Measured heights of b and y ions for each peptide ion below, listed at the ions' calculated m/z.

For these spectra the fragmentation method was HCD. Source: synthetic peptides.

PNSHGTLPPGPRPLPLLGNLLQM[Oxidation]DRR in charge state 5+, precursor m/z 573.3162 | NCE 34
166.114 34 y2²⁺
175.119 12 y1
212.103 3 b2
218.601 6 b4²⁺
247.111 6 b5²⁺
297.635 20 b6²⁺
299.135 3 b3
331.220 10 y2
354.177 10 b7²⁺
402.704 2 b8²⁺
411.224 1 y10³⁺
417.716 3 y6²⁺
436.194 7 b4
474.258 4 y7²⁺
474.593 2 b14³⁺
481.270 2 y12³⁺
493.215 4 b5
531.280 4 y8²⁺
559.790 18 y9²⁺
582.333 2 b17³⁺
594.263 20 b6
616.332 12 y10²⁺
635.700 4 y16³⁺
639.355 2 b19³⁺
654.707 11 y17³⁺
672.874 4 y11²⁺
687.058 100 y18³⁺
707.347 31 b7
711.386 17 b14²⁺
714.744 3 b21³⁺
719.409 69 y19³⁺
721.401 5 y12²⁺
757.104 2 y20³⁺
757.430 4 b22³⁺
809.793 3 y22³⁺
816.454 7 b16²⁺
826.469 2 y14²⁺

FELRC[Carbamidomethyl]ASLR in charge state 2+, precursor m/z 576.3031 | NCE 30
175.119 29 y1
277.118 9 b2
438.248 100 y7²⁺
446.272 3 y4
606.303 12 y5
864.403 9 b7
977.487 12 b8

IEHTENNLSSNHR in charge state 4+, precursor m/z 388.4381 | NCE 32
156.593 3 y2²⁺
175.119 43 y1
213.614 7 y3²⁺
241.124 1 b4²⁺
243.134 1 b2
257.130 22 y4²⁺
300.646 32 y5²⁺
305.645 2 b5²⁺
312.178 22 y2
357.188 6 y6²⁺
362.667 3 b6²⁺
380.193 14 b3
419.688 2 b7²⁺
426.221 28 y3
481.241 6 b4
513.253 64 y4
600.285 100 y5
610.283 14 b5
713.369 7 y6
724.326 10 b6
838.369 7 b7

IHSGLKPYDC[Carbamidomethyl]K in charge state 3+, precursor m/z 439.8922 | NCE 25
147.113 3 y1
251.150 47 b2
307.143 48 y2
318.695 2 b6²⁺
338.182 5 b3
341.647 52 y5²⁺
367.221 1 b7²⁺
395.204 10 b4
405.694 4 y6²⁺
422.170 6 y3
448.753 1 b8²⁺
462.236 1 y7²⁺
490.747 7 y8²⁺
506.267 17 b9²⁺
508.288 18 b5
534.263 100 y9²⁺
585.234 10 y4
586.282 2 b10²⁺
602.793 31 y10²⁺
636.383 6 b6
682.286 48 y5
810.381 3 y6
980.487 1 y8
1067.519 1 y9

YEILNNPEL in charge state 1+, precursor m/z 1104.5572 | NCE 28
261.145 2 y2
293.113 46 b2
358.197 100 y3
406.197 51 b3
472.240 32 y4
519.281 15 b4
586.283 9 y5
633.324 20 b5
699.367 8 y6
747.367 39 b6
812.451 6 y7
844.420 3 b7
973.463 4 b8

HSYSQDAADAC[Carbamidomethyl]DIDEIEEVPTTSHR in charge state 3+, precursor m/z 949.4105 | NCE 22
175.119 2 y1
225.098 10 b2
312.178 2 y2
349.683 9 y6²⁺
388.162 2 b3
399.210 8 y3
399.217 8 y7²⁺
463.738 2 y8²⁺
475.194 2 b4
500.258 2 y4
523.712 5 b10²⁺
528.259 2 y9²⁺
584.801 4 y10²⁺
601.305 2 y5
603.252 2 b5
603.728 2 b11²⁺
649.323 9 y11²⁺
661.241 5 b12²⁺
698.358 100 y6
706.836 2 y12²⁺
717.783 6 b13²⁺
718.279 10 b6
763.378 6 y13²⁺
775.297 5 b14²⁺
789.316 6 b7
797.426 15 y7
839.818 24 b15²⁺
860.353 14 b8
896.360 17 b16²⁺
926.469 17 y8
936.426 7 y16²⁺
960.881 14 b17²⁺
975.380 11 b9
993.939 4 y17²⁺
1025.403 25 b18²⁺
1046.417 11 b10
1055.512 32 y9
1064.976 6 y19²⁺
1074.937 17 b19²⁺
1122.490 4 y20²⁺
1168.596 9 y10
1206.448 5 b11
1230.035 6 y22²⁺
1297.638 4 y11
1311.567 16 y23²⁺
1321.475 11 b12
1336.556 2 b24²⁺
1355.083 9 y24²⁺
1412.665 9 y12
1434.559 11 b13
1549.586 6 b14
1678.629 6 b15
1791.713 2 b16